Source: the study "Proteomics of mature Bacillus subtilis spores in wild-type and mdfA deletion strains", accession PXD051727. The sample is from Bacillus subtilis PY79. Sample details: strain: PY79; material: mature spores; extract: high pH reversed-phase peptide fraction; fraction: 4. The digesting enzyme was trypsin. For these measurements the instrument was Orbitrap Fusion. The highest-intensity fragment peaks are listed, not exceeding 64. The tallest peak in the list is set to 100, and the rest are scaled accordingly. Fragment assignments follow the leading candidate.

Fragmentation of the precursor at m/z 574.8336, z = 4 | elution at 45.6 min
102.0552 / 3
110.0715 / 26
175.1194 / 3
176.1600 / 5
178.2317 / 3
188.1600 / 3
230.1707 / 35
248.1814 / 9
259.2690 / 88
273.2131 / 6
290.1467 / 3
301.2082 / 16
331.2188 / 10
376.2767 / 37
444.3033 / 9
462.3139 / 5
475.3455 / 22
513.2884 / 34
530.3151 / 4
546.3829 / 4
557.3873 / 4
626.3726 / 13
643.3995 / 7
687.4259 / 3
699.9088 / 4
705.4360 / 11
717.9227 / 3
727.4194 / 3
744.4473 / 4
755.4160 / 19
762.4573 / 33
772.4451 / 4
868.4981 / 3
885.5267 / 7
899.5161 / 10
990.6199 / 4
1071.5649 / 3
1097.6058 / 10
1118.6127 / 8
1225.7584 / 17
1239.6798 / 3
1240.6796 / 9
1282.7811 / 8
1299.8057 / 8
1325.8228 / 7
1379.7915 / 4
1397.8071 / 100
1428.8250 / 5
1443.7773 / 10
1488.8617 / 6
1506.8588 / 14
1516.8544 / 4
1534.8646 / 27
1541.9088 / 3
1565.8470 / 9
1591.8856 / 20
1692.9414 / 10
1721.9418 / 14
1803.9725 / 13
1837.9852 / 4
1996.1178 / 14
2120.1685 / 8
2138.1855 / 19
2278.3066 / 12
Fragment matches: 376.2767 (y1), 475.3455 (y2), 705.4360 (y4), 762.4573 (y5), 899.5161 (y6), 1071.5649 (y8), 1428.8250 (y9), 1541.9088 (y10), 1996.1178 (y14), 301.2082 (b1), 513.2884 (b3), 626.3726 (b4), 755.4160 (b5), 868.4981 (b6), 1225.7584 (b7), 1282.7811 (b8), 1397.8071 (b9), 1534.8646 (b10), 1591.8856 (b11), 687.4259 (y4-H2O), 744.4473 (y5-H2O), 1379.7915 (b9-H2O), 1516.8544 (b10-H2O), 1803.9725 (b13-H2O), 273.2131 (a1), 727.4194 (a5), 530.3151 (internal-K[TMT6plex]GD), 643.3995 (internal-LK[TMT6plex]GD), 102.0552 (imm. E), 110.0715 (imm. H), 230.1707 (tag ion)
Peptide: [TMT6plex]-APDLELK[TMT6plex]GDHGETVK[TMT6plex]
Confidence: firm
Could also be: nothing close
Elemental formula: C93[13C]12H173N22[15N]3O31 | Theoretical neutral mass: 2295.3043 Da | Precursor error: +0.4 ppm | Explained intensity: 62% | Backbone bonds with an ion: 12 of 14 | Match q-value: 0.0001 | Precursor neutral mass: 2295.305 Da